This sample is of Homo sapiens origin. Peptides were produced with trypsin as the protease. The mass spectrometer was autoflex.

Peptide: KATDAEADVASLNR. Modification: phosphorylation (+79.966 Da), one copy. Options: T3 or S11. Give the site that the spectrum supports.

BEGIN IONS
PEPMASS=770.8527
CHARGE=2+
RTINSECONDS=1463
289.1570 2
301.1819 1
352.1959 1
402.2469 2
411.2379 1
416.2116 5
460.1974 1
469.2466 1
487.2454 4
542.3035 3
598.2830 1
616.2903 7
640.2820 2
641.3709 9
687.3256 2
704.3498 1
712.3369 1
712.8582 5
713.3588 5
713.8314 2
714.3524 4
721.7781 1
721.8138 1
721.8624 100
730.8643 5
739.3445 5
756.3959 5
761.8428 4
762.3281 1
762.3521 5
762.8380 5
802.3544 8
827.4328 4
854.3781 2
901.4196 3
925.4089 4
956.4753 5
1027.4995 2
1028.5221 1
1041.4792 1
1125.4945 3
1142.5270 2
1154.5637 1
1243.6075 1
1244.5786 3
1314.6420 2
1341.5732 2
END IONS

The site turns out to be S11: KATDAEADVAS[+79.9663]LNR. For b_4 at 416.2116, b_6 at 616.2903 and b_8 at 802.3544, S11 gives a match and placement on T3 gives none.

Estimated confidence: confident
Interpreted peaks:
  289.1570 y_2
  301.1819 b_3
  402.2469 y_3
  416.2116 b_4
  469.2466 b_5-H2O
  487.2454 b_5
  542.3035 y_5-H3PO4
  598.2830 b_6-H2O
  616.2903 b_6
  640.2820 y_5
  641.3709 y_6-H3PO4
  687.3256 b_7
  721.8624 precursor-H3PO4++
  739.3445 y_6
  756.3959 y_7-H3PO4
  761.8428 precursor-H2O++
  762.3521 precursor-NH3++
  802.3544 b_8
  827.4328 y_8-H3PO4
  854.3781 y_7
  901.4196 b_9
  925.4089 y_8
  956.4753 y_9-H3PO4
  1027.4995 y_10-H3PO4
  1041.4792 b_11-H3PO4
  1125.4945 y_10
  1142.5270 y_11-H3PO4
  1154.5637 b_12-H3PO4
  1243.6075 y_12-H3PO4
  1314.6420 y_13-H3PO4
  1341.5732 y_12